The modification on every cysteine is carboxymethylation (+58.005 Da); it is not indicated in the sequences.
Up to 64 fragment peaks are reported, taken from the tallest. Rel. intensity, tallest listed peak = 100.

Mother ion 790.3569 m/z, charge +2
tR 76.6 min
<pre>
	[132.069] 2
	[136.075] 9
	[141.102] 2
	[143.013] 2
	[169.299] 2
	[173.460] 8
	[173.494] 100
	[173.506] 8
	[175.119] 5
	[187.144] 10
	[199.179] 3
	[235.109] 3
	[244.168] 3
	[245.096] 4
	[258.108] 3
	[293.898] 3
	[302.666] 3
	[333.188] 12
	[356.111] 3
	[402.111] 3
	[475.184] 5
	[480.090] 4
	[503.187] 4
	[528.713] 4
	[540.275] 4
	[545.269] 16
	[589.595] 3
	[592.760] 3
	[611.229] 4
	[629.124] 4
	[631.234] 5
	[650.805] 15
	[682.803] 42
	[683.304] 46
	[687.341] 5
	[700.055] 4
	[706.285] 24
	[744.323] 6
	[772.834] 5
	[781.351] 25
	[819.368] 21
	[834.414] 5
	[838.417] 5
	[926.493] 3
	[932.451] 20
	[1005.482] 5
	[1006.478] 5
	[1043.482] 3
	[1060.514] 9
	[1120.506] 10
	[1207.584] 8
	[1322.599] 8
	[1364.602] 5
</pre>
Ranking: {"QEDFQLLCPDGTR": "secure, 99%"}
Formula: C66H102N18O25S
Calculated monoisotopic mass: 1578.6984 Da
Mass error: +0.5 ppm
Explained intensity: 32%
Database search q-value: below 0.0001
Matched peaks:
<pre>
	[132.069] 2 none
	[136.075] 9 none
	[141.102] 2 none
	[143.013] 2 none
	[169.299] 2 none
	[173.460] 8 none
	[173.494] 100 none
	[173.506] 8 none
	[175.119] 5 y1
	[187.144] 10 none
	[199.179] 3 none
	[235.109] 3 none
	[244.168] 3 none
	[245.096] 4 none
	[258.108] 3 b2
	[293.898] 3 none
	[302.666] 3 none
	[333.188] 12 y3
	[356.111] 3 b3-NH3
	[402.111] 3 none
	[475.184] 5 none
	[480.090] 4 none
	[503.187] 4 none
	[528.713] 4 none
	[540.275] 4 none
	[545.269] 16 y5
	[589.595] 3 none
	[592.760] 3 none
	[611.229] 4 none
	[629.124] 4 none
	[631.234] 5 b5-NH3
	[650.805] 15 none
	[682.803] 42 none
	[683.304] 46 none
	[687.341] 5 none
	[700.055] 4 none
	[706.285] 24 y6
	[744.323] 6 b6-NH3
	[772.834] 5 none
	[781.351] 25 precursor-H2O++
	[819.368] 21 y7
	[834.414] 5 none
	[838.417] 5 none
	[926.493] 3 none
	[932.451] 20 y8
	[1005.482] 5 none
	[1006.478] 5 none
	[1043.482] 3 y9-NH3
	[1060.514] 9 y9
	[1120.506] 10 none
	[1207.584] 8 y10
	[1322.599] 8 y11
	[1364.602] 5 none
</pre>

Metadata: The sample was prepared from Sus scrofa. Sample details: material: vocal fold; treatment: native (not decellularized). The proteins had been digested by trypsin. Instrument: Orbitrap Fusion.